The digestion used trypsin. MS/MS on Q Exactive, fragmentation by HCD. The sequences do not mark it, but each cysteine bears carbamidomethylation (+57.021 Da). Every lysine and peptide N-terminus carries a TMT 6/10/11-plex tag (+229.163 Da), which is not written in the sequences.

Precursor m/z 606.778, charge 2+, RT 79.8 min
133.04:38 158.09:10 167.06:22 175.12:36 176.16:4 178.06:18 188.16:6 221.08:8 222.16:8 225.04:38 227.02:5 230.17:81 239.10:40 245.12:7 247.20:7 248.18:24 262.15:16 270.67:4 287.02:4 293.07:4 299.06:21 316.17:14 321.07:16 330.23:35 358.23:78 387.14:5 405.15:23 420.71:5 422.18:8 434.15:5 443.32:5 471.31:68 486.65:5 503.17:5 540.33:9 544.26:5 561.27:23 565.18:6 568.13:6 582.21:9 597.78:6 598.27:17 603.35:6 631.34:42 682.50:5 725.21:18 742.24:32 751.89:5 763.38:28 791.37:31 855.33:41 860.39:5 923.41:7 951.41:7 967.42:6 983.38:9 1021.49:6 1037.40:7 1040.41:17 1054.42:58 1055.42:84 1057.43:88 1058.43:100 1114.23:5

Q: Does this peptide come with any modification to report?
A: None to report.

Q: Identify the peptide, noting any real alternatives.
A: QICCCSR 99%

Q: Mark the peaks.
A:
  175.12 y1+
  262.15 y2+
  422.18 y3+
  582.21 y4+
  742.24 y5+
  855.33 y6+
  358.23 b1+
  471.31 b2+
  631.34 b3+
  791.37 b4+
  951.41 b5+
  158.09 y1-NH3+
  245.12 y2-NH3+
  405.15 y3-NH3+
  565.18 y4-NH3+
  725.21 y5-NH3+
  330.23 a1+
  443.32 a2+
  603.35 a3+
  763.38 a4+
  923.41 a5+
  597.78 prec-H2O++
  598.27 prec-NH3++
  434.15 internal ICC
  568.13 internal CCCS
  133.04 imm C(cam)
  230.17 intact tag